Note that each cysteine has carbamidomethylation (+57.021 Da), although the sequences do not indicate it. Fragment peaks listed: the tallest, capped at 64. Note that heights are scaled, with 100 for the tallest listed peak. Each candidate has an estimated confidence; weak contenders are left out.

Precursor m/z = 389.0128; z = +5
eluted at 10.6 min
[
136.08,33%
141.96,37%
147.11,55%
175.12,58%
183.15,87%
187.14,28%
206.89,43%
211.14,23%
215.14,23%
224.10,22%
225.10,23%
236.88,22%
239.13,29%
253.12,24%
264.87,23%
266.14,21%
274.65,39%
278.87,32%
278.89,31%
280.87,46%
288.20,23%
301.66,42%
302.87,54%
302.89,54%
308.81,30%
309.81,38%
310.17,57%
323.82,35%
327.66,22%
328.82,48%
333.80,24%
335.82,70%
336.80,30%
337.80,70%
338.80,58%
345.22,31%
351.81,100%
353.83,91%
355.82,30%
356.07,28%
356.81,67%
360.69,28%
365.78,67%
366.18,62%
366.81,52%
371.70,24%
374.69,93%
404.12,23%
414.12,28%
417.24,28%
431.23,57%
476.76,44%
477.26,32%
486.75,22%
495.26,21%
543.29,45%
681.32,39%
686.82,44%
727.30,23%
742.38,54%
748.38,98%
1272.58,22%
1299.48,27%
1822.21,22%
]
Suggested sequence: (+26.02)-KGQHAAEIQPLAQSHATK
Assignment confidence: 65%
Runners-up: anything else (confidence 35%)
Labelled peaks: 147.11: y1, 239.13: b4 2+, 266.14: b5-NH3 2+, 274.65: b5 2+, 301.66: b6-NH3 2+, 310.17: b6 2+, 327.66: y6-NH3 2+, 366.18: b7-NH3 2+, 371.70: y7 2+, 374.69: b7 2+, 431.23: b8 2+, 476.76: y9 2+, 477.26: b4, 486.75: b9-NH3 2+, 495.26: b9 2+, 543.29: y5, 742.38: y7, 748.38: b7

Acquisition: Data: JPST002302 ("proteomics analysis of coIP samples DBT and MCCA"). The specimen is from Mus musculus. Conditions of this sample: treatment: IgG control pull-down. The protease here was trypsin. How were the spectra acquired? On Q Exactive, using HCD.